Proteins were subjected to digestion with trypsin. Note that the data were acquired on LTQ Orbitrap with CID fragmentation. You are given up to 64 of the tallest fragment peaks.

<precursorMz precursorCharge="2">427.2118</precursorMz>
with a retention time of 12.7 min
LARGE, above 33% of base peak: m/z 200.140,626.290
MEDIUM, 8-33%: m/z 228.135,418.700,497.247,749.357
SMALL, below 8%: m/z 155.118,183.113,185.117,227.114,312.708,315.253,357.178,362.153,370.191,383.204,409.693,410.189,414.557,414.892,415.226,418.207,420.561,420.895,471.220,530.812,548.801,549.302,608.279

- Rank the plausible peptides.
  LNENHLN
Reliability: 95%

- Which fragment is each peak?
  200.140: a2, 228.135: b2, 357.178: b3, 362.153: y6-NH3++, 383.204: y3, 418.207: precursor-H2O++, 418.700: precursor-NH3++, 471.220: b4, 497.247: y4, 608.279: b5, 626.290: y5

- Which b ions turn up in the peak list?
  b2, b3, b4 and b5.